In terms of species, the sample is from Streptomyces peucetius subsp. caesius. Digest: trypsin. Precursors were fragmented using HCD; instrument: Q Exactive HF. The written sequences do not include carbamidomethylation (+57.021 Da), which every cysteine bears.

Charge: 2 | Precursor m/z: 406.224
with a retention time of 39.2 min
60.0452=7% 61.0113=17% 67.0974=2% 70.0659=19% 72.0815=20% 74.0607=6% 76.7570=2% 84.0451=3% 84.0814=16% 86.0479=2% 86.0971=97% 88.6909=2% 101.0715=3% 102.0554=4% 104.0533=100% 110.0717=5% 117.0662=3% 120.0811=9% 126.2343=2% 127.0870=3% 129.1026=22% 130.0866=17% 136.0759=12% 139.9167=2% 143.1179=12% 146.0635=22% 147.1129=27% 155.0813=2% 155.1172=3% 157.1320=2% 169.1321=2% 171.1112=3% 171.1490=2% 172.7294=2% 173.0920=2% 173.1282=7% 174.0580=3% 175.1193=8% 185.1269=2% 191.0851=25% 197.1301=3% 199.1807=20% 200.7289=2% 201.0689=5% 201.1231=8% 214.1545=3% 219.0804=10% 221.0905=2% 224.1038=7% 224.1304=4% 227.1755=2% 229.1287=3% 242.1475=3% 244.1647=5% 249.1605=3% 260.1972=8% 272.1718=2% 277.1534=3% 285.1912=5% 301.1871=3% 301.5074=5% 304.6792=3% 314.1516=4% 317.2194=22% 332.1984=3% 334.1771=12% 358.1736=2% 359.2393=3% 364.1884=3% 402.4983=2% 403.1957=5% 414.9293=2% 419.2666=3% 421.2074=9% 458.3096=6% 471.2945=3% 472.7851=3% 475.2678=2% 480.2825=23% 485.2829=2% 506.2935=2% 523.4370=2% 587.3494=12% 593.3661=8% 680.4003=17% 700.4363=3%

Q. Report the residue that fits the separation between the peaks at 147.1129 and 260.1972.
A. The spacing of 113.0843 matches leucine or isoleucine (L/I), whose residue mass is 113.0841.

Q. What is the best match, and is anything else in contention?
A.
* MSLYGIK (prob. 0.99)

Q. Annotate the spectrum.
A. 104.0533 imm M, 86.0971 imm L/I, 147.1129 y1, 191.0851 a2, 480.2825 y4, 317.2194 y3, 129.1026 y1-H2O, 130.0866 y1-NH3, 680.4003 y6, 84.0814 imm K-NH3, 143.1179 internal-GI-CO, 136.0759 imm Y, 334.1771 internal-LYG, 219.0804 b2, 421.2074 internal-SLYG, 201.1231 internal-SL, 593.3661 y5, 260.1972 y2, 173.1282 internal-SL-CO, 60.0452 imm S, 201.0689 b2-H2O, 314.1516 b3-H2O, 249.1605 internal-LY-CO, 277.1534 internal-LY, 171.1112 internal-GI, 364.1884 internal-SLY, 221.0905 internal-YG

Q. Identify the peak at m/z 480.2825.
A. Identity of m/z 480.2825: y4 - the last 4 residues (YGIK), charge 1+.

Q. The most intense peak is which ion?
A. It is imm M at m/z 104.0533: the immonium ion of methionine.

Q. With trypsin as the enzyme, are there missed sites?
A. The peptide contains none.

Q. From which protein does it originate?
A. TIGR03085 family metal-binding protein (OGH68_08885, A0ABY6I6I9), residues 87 to 93.